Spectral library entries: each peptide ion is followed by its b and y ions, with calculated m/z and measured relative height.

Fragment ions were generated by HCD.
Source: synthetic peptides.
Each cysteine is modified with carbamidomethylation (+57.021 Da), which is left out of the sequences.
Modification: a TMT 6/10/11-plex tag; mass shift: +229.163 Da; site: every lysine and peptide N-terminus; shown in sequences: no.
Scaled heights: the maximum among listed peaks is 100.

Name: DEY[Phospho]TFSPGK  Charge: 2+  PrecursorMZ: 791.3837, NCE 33
345.197 40 b1
376.276 18 y1
433.297 9 y2
474.240 25 b2
530.350 100 y3
617.382 33 y4
717.269 14 b3
764.450 17 y5
818.317 13 b4
865.498 13 y6
965.385 16 b5
1052.417 17 b6
1108.528 8 y7
1149.470 2 b7
1206.492 4 b8
1237.570 6 y8

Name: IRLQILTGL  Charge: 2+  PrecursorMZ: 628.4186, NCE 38
132.102 21 y1
189.123 43 y2
290.171 28 y3
343.254 7 b1
370.753 48 b4(2+)
403.255 4 y4
427.295 62 b5(2+)
483.837 100 b6(2+)
499.355 6 b2
534.361 70 b7(2+)
562.871 45 b8(2+)
612.439 8 b3
740.498 17 b4
853.582 27 b5
913.583 5 y8
966.666 25 b6
1067.714 8 b7
1124.735 6 b8

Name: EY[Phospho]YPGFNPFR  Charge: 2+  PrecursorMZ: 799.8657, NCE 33
175.119 80 y1
322.187 6 y2
359.213 57 b1
419.240 100 y3
533.283 36 y4
602.242 43 b2
680.352 16 y5
765.306 99 b3
834.426 78 y7
862.359 5 b4
919.380 43 b5
997.489 19 y8
1066.448 39 b6
1180.491 93 b7
1240.519 26 y9
1424.613 24 b9

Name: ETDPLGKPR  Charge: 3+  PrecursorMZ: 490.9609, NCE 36
175.119 2 y1
272.172 2 y2
343.729 1 y4(2+)
359.213 2 b1
400.271 1 y5(2+)
448.798 100 y6(2+)
460.260 2 b2
556.835 1 y8(2+)
575.287 50 b3
600.355 4 b7(2+)
686.451 2 y4

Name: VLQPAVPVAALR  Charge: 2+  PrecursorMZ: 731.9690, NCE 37
175.119 33 y1
288.203 3 y2
329.239 81 b1
359.240 3 y3
430.277 4 y4
442.323 64 b2
529.346 4 y5
570.381 77 b3
626.398 25 y6
667.434 2 b4
725.467 5 y7
738.471 24 b5
796.504 6 y8
837.540 37 b6
893.557 100 y9
1021.615 26 y10
1033.661 3 b8
1104.698 2 b9
1134.699 46 y11
1175.735 2 b10

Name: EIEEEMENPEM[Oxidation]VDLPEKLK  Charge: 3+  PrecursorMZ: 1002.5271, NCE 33
359.213 45 b1
376.276 54 y1
423.812 14 y3(2+)
472.297 29 b2
489.360 17 y2
536.860 61 y5(2+)
593.402 76 y6(2+)
601.339 38 b3
650.916 10 y7(2+)
700.450 6 y8(2+)
730.382 42 b4
773.968 1 y9(2+)
838.489 4 y10(2+)
846.618 15 y3
859.425 100 b5
887.015 4 y11(2+)
944.037 2 y12(2+)
975.660 7 y4
990.465 50 b6
1072.713 97 y5
1119.508 68 b7
1185.797 25 y6
1233.551 77 b8
1300.824 23 y7
1399.892 9 y8
1459.646 8 b10
1820.777 2 b13

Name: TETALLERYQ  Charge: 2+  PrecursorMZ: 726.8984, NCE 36
147.076 25 y1
310.140 33 y2
331.218 26 b1
460.260 36 b2
466.241 39 y3
561.308 22 b3
572.332 100 b8(2+)
595.283 8 y4
632.345 62 b4
653.864 21 b9(2+)
708.367 13 y5
745.429 89 b5
821.452 13 y6
858.513 38 b6
892.489 16 y7
987.556 26 b7
993.536 33 y8
1122.579 23 y9
1306.720 1 b9

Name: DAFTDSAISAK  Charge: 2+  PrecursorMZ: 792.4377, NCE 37
345.197 97 b1
376.276 63 y1
416.234 67 b2
447.313 43 y2
534.345 92 y3
563.303 50 b3
647.429 31 y4
664.350 19 b4
718.466 17 y5
779.377 100 b5
805.498 58 y6
866.409 45 b6
920.525 17 y7
937.446 58 b7
1021.573 22 y8
1050.531 31 b8
1137.562 14 b9
1168.641 12 y9
1208.600 5 b10
1239.678 13 y10

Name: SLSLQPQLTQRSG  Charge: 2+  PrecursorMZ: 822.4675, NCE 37
163.071 3 y2
317.202 53 b1
319.172 6 y3
430.286 33 b2
447.231 8 y4
517.318 52 b3
548.279 12 y5
630.402 42 b4
661.363 7 y6
741.435 11 b11(2+)
758.461 100 b5
784.952 2 b12(2+)
789.421 3 y7
886.474 62 y8
983.572 10 b7
1014.533 13 y9
1096.656 5 b8
1127.617 8 y10
1197.704 3 b9
1214.649 16 y11
1327.733 8 y12

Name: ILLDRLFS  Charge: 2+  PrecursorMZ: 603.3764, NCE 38
106.050 3 y1
253.118 25 y2
343.254 65 b1
420.779 100 b5(2+)
456.338 54 b2
477.321 21 b6(2+)
522.303 71 y4
550.855 41 b7(2+)
569.422 44 b3
637.330 7 y5
684.449 72 b4
750.414 20 y6
863.499 60 y7

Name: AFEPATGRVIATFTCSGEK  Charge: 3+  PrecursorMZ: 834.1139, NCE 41
301.207 69 b1
376.276 67 y1
448.276 49 b2
505.318 10 y2
530.293 16 b8(2+)
562.340 28 y3
577.318 100 b3
579.827 4 b9(2+)
649.372 25 y4
674.371 6 b4
722.411 4 b12(2+)
745.408 27 b5
809.402 19 y5
846.456 9 b6
903.477 4 b7
910.450 14 y6
962.512 22 y16(2+)
1057.519 6 y7
1229.603 6 y9

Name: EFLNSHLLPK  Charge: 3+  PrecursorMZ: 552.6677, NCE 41
237.168 3 y2(2+)
359.213 10 b1
376.276 31 y1
473.328 100 y2
479.253 9 b6(2+)
506.281 21 b2
586.413 16 y3
619.365 21 b3
699.497 5 y4
733.408 36 b4
820.440 43 b5
957.499 2 b6